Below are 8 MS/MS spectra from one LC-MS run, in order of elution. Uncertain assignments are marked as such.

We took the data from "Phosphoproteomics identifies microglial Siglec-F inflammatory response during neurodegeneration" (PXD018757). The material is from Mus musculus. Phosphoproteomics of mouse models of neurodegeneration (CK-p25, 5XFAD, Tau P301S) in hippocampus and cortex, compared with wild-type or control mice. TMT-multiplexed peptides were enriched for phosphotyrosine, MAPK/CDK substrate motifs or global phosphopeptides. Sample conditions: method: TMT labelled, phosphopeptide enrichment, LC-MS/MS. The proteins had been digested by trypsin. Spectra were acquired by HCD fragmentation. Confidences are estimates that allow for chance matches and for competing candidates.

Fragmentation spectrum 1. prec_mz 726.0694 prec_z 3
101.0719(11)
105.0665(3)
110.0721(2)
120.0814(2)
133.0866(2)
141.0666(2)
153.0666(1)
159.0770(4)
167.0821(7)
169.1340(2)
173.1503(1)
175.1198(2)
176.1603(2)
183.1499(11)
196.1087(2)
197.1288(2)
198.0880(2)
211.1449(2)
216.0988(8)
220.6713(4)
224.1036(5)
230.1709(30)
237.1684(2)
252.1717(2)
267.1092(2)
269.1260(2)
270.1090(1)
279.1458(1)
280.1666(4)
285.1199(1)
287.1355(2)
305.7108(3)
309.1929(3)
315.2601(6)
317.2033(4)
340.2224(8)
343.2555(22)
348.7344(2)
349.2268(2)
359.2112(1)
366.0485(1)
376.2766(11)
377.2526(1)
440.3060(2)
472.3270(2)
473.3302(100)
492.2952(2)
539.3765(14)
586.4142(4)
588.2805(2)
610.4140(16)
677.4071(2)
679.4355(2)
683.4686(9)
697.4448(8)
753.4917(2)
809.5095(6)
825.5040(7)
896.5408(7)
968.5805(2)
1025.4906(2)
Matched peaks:
* 376.2766 = y1 +K(tmt)
* 473.3302 = y2 +P
* 237.1684 = y2++
* 586.4142 = y3 +I
* 683.4686 = y4 +P
* 343.2555 = b1 +(tmt)-L
* 440.3060 = b2 +P
* 539.3765 = b3 +V
* 610.4140 = b4 +A
* 697.4448 = b5 +S
* 825.5040 = b6 +Q
* 896.5408 = b7 +A
* 809.5095 = y6-H3PO4
* 679.4355 = b5-H2O
* 315.2601 = a1
* 141.0666 = AS-H2O internal
* 159.0770 = AS internal
* 169.1340 = PV-CO internal
* 183.1499 = PI-CO internal
* 197.1288 = PV internal
* 198.0880 = SQ-H2O internal
* 211.1449 = PI internal
* 216.0988 = SQ internal
* 269.1260 = ASQ-H2O internal
* 287.1355 = ASQ internal
* 101.0719 = imm. Q
* 230.1709 = whole tag
Peptide candidates: {"(tmt)-LPVASQASQGTGS(ph)PIPK(tmt)": "probable"}

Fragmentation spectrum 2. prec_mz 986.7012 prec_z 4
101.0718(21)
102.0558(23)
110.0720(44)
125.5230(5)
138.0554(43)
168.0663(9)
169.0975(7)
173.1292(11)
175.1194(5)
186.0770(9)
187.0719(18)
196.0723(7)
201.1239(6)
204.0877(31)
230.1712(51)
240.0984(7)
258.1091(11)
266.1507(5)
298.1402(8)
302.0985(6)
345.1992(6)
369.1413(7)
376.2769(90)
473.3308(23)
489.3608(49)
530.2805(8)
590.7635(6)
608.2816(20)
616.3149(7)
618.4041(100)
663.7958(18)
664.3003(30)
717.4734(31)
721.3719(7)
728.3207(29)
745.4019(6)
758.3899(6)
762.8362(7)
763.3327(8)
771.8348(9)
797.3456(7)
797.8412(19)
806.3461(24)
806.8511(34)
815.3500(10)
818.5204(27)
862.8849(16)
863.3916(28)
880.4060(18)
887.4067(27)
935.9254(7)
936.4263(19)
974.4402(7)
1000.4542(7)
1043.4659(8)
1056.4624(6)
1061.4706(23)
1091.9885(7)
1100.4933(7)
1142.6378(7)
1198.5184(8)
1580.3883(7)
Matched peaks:
* 376.2769 = y1 +K(tmt)
* 489.3608 = y2 +L
* 618.4041 = y3 +E
* 717.4734 = y4 +V
* 818.5204 = y5 +T
* 530.2805 = b3 +(tmt)-GQD
* 887.4067 = b6 +NQD
* 974.4402 = b7 +S
* 1061.4706 = b8 +S
* 663.7958 = b10++ +HQ
* 728.3207 = b11++ +E
* 771.8348 = b12++ +S
* 815.3500 = b13++ +S
* 935.9254 = b15++ +LQ
* 1043.4659 = b8-H2O
* 590.7635 = b9-H2O++
* 762.8362 = b12-H2O++
* 806.3461 = b13-H2O++
* 862.8849 = b14-H2O++
* 173.1292 = SL-CO internal
* 187.0719 = GE internal
* 201.1239 = SL internal
* 240.0984 = QE-H2O internal
* 258.1091 = QE internal
* 302.0985 = GED internal
* 101.0718 = imm. Q
* 102.0558 = imm. E
* 110.0720 = imm. H
* 230.1712 = whole tag
* 763.3327 = b12-H2O++ iso1
* 806.8511 = b13-H2O++ iso1
* 863.3916 = b14-H2O++ iso1
Peptide candidates: {"(tmt)-GQDNQDSSHQESSLQQEAGEDSVSS(ph)GETVELK(tmt)": "outside chance", "(tmt)-GQDNQDSSHQESSLQQEAGEDSVS(ph)SGETVELK(tmt)": "outside chance", "(tmt)-GQDNQDSSHQESSLQQEAGEDS(ph)VSSGETVELK(tmt)": "outside chance", "(tmt)-GQDNQDSSHQESS(ph)LQQEAGEDSVSSGETVELK(tmt)": "outside chance"}
Positional isomers that this scan does not fully resolve.

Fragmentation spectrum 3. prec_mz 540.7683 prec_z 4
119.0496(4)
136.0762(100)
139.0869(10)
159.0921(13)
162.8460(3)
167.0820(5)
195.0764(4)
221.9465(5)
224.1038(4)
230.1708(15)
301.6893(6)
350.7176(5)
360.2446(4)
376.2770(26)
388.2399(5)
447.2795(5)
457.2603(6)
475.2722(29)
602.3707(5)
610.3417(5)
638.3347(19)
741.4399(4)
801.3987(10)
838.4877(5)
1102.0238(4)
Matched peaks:
* 376.2770 = y1 +K(tmt)
* 741.4399 = y4 +TTY
* 838.4877 = y5 +P
* 388.2399 = b2 +(tmt)-SA
* 475.2722 = b3 +S
* 638.3347 = b4 +Y
* 801.3987 = b5 +Y
* 457.2603 = b3-H2O
* 360.2446 = a2
* 447.2795 = a3
* 610.3417 = a4
* 136.0762 = imm. Y
* 159.0921 = imm. W
* 230.1708 = whole tag
Peptide candidates: {"(tmt)-SASYYAWS(ph)PPTTYK(tmt)": "secure"}

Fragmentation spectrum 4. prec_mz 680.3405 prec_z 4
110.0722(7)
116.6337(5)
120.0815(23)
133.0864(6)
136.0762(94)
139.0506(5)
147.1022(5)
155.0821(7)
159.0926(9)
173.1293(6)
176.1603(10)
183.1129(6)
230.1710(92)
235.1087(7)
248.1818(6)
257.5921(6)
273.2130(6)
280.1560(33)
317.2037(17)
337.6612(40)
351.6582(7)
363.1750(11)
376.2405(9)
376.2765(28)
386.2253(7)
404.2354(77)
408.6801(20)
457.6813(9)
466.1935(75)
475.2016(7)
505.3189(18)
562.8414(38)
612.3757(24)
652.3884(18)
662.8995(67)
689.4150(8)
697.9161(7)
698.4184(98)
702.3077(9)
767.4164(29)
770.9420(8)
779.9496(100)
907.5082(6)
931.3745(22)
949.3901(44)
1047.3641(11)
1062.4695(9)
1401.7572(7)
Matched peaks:
* 376.2765 = y1 +K(tmt)
* 505.3189 = y2 +E
* 652.3884 = y3 +F
* 767.4164 = y4 +D
* 562.8414 = y5++ +K(tmt)
* 612.3757 = y6++ +V
* 662.8995 = y7++ +T
* 698.4184 = y8++ +A
* 779.9496 = y9++ +Y
* 317.2037 = b1 +(tmt)-S
* 404.2354 = b2 +S
* 1047.3641 = b7
* 689.4150 = y8-H2O++
* 770.9420 = y9-H2O++
* 386.2253 = b2-H2O
* 949.3901 = b7-H3PO4
* 1062.4695 = b8-H3PO4
* 376.2405 = a2
* 235.1087 = YA internal
* 120.0815 = imm. F
* 136.0762 = imm. Y
* 230.1710 = whole tag
Peptide candidates: {"(tmt)-SSSS(ph)C(cam)NDLYATVK(tmt)DFEK(tmt)": "uncertain", "(tmt)-SSS(ph)SC(cam)NDLYATVK(tmt)DFEK(tmt)": "uncertain", "(tmt)-SS(ph)SSC(cam)NDLYATVK(tmt)DFEK(tmt)": "outside chance"}
Positional isomers that this scan does not fully resolve.

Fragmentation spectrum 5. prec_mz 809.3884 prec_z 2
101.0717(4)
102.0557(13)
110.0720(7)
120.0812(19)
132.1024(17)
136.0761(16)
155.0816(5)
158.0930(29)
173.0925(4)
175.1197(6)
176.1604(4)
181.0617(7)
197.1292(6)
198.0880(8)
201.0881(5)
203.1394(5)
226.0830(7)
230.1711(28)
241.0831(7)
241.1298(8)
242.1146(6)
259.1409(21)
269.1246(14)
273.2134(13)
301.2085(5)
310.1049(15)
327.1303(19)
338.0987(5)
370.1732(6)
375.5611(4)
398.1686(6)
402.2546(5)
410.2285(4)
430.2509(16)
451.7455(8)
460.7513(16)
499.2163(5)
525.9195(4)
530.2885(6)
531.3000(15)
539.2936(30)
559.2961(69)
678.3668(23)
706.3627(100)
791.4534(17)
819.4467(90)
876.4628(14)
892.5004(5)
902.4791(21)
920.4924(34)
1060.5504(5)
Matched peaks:
* 132.1024 = y1 +L
* 203.1394 = y2 +A
* 301.2085 = b1 +(tmt)-A
* 430.2509 = b2 +E
* 559.2961 = b3 +E
* 706.3627 = b4 +F
* 819.4467 = b5 +L
* 920.4924 = b6 +T
* 902.4791 = b6-H2O
* 1060.5504 = b8-H3PO4
* 273.2134 = a1
* 402.2546 = a2
* 531.3000 = a3
* 678.3668 = a4
* 791.4534 = a5
* 892.5004 = a6
* 155.0816 = TA-H2O internal
* 173.0925 = TA internal
* 201.0881 = EA internal
* 101.0717 = imm. Q
* 102.0557 = imm. E
* 120.0812 = imm. F
* 230.1711 = whole tag
Peptide candidates: {"(tmt)-AEEFLTAS(ph)QEAL": "secure"}

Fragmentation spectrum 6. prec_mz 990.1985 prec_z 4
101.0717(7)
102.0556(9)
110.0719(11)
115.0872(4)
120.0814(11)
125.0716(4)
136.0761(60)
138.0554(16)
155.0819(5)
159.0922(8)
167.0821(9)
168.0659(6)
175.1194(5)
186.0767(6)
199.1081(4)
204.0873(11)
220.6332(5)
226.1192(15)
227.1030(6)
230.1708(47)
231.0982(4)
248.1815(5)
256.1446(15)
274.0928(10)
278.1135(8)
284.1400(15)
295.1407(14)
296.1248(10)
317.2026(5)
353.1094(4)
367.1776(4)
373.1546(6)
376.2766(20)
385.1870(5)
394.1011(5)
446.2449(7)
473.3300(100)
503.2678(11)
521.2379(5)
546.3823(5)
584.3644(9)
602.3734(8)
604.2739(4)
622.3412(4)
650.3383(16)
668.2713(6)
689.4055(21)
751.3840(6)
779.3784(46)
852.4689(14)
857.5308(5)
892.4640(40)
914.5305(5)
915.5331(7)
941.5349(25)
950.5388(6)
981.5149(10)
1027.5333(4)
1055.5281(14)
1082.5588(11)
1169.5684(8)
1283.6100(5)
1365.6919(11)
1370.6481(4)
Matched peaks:
* 376.2766 = y1 +K(tmt)
* 473.3300 = y2 +P
* 602.3734 = y3 +E
* 689.4055 = y4 +S
* 852.4689 = y5 +Y
* 981.5149 = y6 +E
* 1082.5588 = y7 +T
* 1365.6919 = y9 +PW
* 317.2026 = b1 +(tmt)-S
* 446.2449 = b2 +E
* 503.2678 = b3 +G
* 650.3383 = b4 +F
* 779.3784 = b5 +E
* 892.4640 = b6 +L
* 1055.5281 = b7 +Y
* 1169.5684 = b8 +N
* 1283.6100 = b9 +N
* 1370.6481 = b10 +S
* 584.3644 = y3-H2O
* 622.3412 = a4
* 751.3840 = a5
* 1027.5333 = a7
* 199.1081 = PE-CO internal
* 226.1192 = PQ internal
* 227.1030 = PE internal
* 231.0982 = TE internal
* 256.1446 = PW-CO internal
* 278.1135 = YN internal
* 284.1400 = PW internal
* 367.1776 = PWT-H2O internal
* 373.1546 = PQM(ox) internal
* 385.1870 = PWT internal
* 394.1011 = S(ph)PE internal
* 101.0717 = imm. Q
* 102.0556 = imm. E
* 120.0814 = imm. F
* 136.0761 = imm. Y
* 159.0922 = imm. W
* 230.1708 = whole tag
Peptide candidates: {"(tmt)-SEGFELYNNSAQNGS(ph)PESPQM(ox)PWTEYSEPK(tmt)": "uncertain", "(tmt)-SEGFELYNNSAQNGSPES(ph)PQM(ox)PWTEYSEPK(tmt)": "uncertain"}
Positional isomers that this scan does not fully resolve.

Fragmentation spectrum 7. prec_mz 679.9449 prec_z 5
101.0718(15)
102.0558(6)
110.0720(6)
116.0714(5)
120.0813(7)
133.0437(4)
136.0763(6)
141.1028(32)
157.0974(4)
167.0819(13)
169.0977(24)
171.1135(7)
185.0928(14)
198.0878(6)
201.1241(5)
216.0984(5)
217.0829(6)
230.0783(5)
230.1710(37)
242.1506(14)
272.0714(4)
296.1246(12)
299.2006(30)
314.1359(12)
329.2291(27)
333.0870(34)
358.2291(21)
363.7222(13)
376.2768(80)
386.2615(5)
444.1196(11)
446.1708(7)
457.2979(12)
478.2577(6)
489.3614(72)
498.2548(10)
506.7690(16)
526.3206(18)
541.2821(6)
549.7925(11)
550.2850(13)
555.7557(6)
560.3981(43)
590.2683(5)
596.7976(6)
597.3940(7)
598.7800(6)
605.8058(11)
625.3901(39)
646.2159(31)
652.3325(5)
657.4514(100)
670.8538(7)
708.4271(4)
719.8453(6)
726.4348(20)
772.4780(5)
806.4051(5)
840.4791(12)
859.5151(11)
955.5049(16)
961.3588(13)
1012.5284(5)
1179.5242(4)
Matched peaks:
* 376.2768 = y1 +K(tmt)
* 489.3614 = y2 +L
* 560.3981 = y3 +A
* 657.4514 = y4 +P
* 329.2291 = y4++
* 772.4780 = y5 +D
* 859.5151 = y6 +S
* 358.2291 = b1 +(tmt)-Q
* 457.2979 = b2 +V
* 526.3206 = b3-H3PO4
* 625.3901 = b4-H3PO4
* 726.4348 = b5-H3PO4
* 806.4051 = b5-H2O
* 840.4791 = b6-H3PO4
* 955.5049 = b7-H3PO4
* 1012.5284 = b8-H3PO4
* 1179.5242 = b9-H2O
* 141.1028 = PA-CO internal
* 157.0974 = PS-CO internal
* 167.0819 = PS-H2O internal
* 169.0977 = PA internal
* 171.1135 = LG internal
* 185.0928 = PS internal
* 198.0878 = TN-H2O internal
* 201.1241 = VT internal
* 216.0984 = TN internal
* 217.0829 = SE internal
* 230.0783 = ND internal
* 242.1506 = QL internal
* 296.1246 = PSE-H2O internal
* 314.1359 = PSE internal
* 333.0870 = C(cam)GD internal
* 446.1708 = C(cam)GDL internal
* 646.2159 = PSEC(cam)GD internal
* 101.0718 = imm. Q
* 102.0558 = imm. E
* 133.0437 = imm. C(cam)
* 230.1710 = whole tag
Peptide candidates: {"(tmt)-QVS(ph)VTNDGSQLGALVPSEC(cam)GDLSDPALK(tmt)": "secure"}

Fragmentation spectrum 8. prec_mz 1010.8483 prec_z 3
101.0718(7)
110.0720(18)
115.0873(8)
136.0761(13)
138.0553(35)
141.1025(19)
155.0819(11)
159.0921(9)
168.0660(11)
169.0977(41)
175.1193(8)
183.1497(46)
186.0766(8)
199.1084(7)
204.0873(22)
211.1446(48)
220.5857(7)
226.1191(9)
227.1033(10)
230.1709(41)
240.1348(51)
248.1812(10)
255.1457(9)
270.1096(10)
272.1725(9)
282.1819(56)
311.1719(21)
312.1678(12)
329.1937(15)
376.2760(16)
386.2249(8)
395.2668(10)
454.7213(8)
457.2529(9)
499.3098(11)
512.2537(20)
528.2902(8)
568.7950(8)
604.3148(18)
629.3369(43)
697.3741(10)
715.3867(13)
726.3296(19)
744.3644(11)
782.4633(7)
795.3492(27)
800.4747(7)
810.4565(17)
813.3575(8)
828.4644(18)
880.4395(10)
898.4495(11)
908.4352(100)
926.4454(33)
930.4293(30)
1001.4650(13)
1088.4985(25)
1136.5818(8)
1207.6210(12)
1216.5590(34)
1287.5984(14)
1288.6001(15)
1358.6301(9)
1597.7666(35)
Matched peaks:
* 175.1193 = y1 +R
* 272.1725 = y2 +P
* 329.1937 = y3 +G
* 457.2529 = y5 +GA
* 528.2902 = y6 +A
* 629.3369 = y7 +T
* 744.3644 = y8 +D
* 930.4293 = y10 +GE
* 1001.4650 = y11 +A
* 1088.4985 = y12 +S
* 1216.5590 = y14 +GA
* 1287.5984 = y15 +A
* 1358.6301 = y16 +A
* 1597.7666 = y19 +PAA
* 726.3296 = b4
* 813.3575 = b5 +S
* 926.4454 = b6 +I
* 1136.5818 = b8 +PL
* 1207.6210 = b9 +A
* 255.1457 = y2-NH3
* 312.1678 = y3-NH3
* 386.2249 = b2-H3PO4
* 499.3098 = b3-H3PO4
* 715.3867 = b5-H3PO4
* 795.3492 = b5-H2O
* 828.4644 = b6-H3PO4
* 908.4352 = b6-H2O
* 898.4495 = a6
* 141.1025 = PA-CO internal
* 155.0819 = GP internal
* 169.0977 = PA internal
* 183.1497 = IP-CO internal
* 211.1446 = IP internal
* 226.1191 = AGP internal
* 240.1348 = PAA internal
* 282.1819 = PLA internal
* 311.1719 = PAAA internal
* 395.2668 = IPLA internal
* 230.1709 = whole tag
* 1288.6001 = y15 iso1
Peptide candidates: {"(tmt)-SS(ph)LESIPLALLPAAAAGASAGEDTAGAGPR": "favoured", "(tmt)-S(ph)SLESIPLALLPAAAAGASAGEDTAGAGPR": "outside chance"}
Positional isomers that this scan does not fully resolve.